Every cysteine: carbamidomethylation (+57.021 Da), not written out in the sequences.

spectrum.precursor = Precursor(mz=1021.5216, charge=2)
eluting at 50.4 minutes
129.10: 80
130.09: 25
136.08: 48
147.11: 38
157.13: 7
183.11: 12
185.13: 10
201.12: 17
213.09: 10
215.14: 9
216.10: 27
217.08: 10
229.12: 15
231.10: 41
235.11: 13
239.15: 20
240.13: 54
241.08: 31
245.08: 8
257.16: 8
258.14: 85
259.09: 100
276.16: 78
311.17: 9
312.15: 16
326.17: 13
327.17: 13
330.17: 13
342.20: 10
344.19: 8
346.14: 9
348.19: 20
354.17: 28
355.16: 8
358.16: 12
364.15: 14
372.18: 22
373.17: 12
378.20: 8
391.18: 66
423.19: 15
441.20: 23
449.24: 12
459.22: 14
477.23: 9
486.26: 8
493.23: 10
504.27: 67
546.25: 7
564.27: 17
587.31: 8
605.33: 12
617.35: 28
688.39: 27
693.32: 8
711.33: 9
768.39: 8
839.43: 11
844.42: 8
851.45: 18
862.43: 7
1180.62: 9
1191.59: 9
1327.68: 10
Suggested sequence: EELSQKFDTLYAILDEK
P(correct): 99%
Competing matches: none in contention
Modifications: none | Chemical formula: C92H144N20O32 | Monoisotopic mass: 2041.0256 Da | Error: +1.5 ppm | Intensity explained: 83% | Bond coverage: 11 of 16 | Precursor neutral mass: 2041.029 Da
Fragment matches:
| m/z | ion |
|---|---|
| 147.11 | y1 |
| 276.16 | y2 |
| 391.18 | y3 |
| 504.27 | y4 |
| 617.35 | y5 |
| 688.39 | y6 |
| 851.45 | y7 |
| 1180.62 | y10 |
| 1327.68 | y11 |
| 259.09 | b2 |
| 372.18 | b3 |
| 862.43 | b7 |
| 1191.59 | b10 |
| 129.10 | y1-H2O |
| 130.09 | y1-NH3 |
| 258.14 | y2-H2O |
| 373.17 | y3-H2O |
| 486.26 | y4-H2O |
| 241.08 | b2-H2O |
| 354.17 | b3-H2O |
| 441.20 | b4-H2O |
| 844.42 | b7-H2O |
| 231.10 | a2 |
| 157.13 | internal AI-CO |
| 183.11 | internal LS-H2O |
| 185.13 | internal AI |
| 201.12 | internal LS |
| 215.14 | internal TL |
| 216.10 | internal SQ |
| 217.08 | internal DT |
| 229.12 | internal LD |
| 235.11 | internal YA |
| 245.08 | internal DE |
| 257.16 | internal QK |
| 312.15 | internal ELS-H2O |
| 330.17 | internal ELS |
| 342.20 | internal ILD |
| 344.19 | internal SQK |
| 346.14 | internal FDT-H2O |
| 348.19 | internal LYA |
| 358.16 | internal LDE |
| 364.15 | internal FDT |
| 378.20 | internal TLY |
| 449.24 | internal TLYA |
| 477.23 | internal FDTL |
| 493.23 | internal DTLY |
| 136.08 | imm. Y |

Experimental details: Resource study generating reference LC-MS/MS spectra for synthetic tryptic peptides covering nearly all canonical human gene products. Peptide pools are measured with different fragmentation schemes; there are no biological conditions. Recorded for this sample: run type: standard. Peptides were fragmented with HCD. Sample: chemically synthesised peptides.